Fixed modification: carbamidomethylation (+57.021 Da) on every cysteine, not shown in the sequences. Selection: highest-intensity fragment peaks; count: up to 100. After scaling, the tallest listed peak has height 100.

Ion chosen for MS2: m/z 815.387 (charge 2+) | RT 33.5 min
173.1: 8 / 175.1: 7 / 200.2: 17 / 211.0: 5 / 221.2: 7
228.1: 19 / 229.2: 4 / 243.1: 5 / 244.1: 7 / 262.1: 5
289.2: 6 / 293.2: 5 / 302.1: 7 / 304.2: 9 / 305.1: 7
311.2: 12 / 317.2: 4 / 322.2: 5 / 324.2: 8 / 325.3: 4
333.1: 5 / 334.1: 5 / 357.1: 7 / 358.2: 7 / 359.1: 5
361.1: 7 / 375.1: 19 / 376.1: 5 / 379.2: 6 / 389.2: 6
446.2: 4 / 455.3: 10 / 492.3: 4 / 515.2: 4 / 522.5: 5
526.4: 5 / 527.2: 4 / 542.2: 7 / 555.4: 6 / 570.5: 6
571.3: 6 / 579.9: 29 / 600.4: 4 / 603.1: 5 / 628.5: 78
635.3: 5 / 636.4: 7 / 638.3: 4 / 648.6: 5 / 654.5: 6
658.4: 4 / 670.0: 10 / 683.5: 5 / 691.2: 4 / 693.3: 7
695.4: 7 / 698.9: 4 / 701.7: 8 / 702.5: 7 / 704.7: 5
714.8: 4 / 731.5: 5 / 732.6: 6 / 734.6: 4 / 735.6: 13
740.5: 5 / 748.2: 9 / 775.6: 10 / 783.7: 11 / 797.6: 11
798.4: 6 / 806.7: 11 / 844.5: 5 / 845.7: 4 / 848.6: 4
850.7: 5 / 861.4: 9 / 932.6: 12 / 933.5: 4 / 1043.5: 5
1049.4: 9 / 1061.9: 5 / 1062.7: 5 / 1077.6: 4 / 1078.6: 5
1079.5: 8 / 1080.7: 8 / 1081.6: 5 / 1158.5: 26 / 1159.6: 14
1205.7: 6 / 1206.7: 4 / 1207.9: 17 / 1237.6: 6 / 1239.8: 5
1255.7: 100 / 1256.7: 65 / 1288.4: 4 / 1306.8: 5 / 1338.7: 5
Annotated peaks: 1255.7 y11, 628.5 y11²⁺, 1256.7 y11 M+1, 579.9 y10²⁺, 1158.5 y10, 228.1 b2, 375.1 b3, 200.2 a2, 1159.6 y10 M+1, 932.6 y8, 806.7 precursor-H2O²⁺, 455.3 b4-NH3, 748.2 y6, 304.2 y2, 861.4 y7, 357.1 b3-H2O, 175.1 y1, 1237.6 y11-H2O, 1043.5 y9-H2O, 211.0 b2-NH3, 376.1 b3 M+1, 933.5 y8 M+1
Proposed peptide: NIM[Oxidation]PPEAIQNAMER - very high, 99%
Elemental formula: C67H112N20O23S2 | Calculated monoisotopic mass: 1628.7651 Da | Share of listed intensity explained: 50% | Cleavages seen: 8 of 13 | Measured neutral mass: 1628.759 Da | Order not fixed by the main ion series: N1-I2, P5-E6, Q9-M12

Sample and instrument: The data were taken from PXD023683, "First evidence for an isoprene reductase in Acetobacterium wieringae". The sample: organism: enrichment culture (Acetobacterium wieringae and Comamonas sp.); material: cells; medium: H2/bicarbonate minimal medium; treatment: isoprene; time: 10 days. Peptides were produced with trypsin as the protease. The peptide ions were fragmented by HCD; the mass spectrometer was Orbitrap Fusion Lumos. Fragment m/z values are accurate only to about 0.5.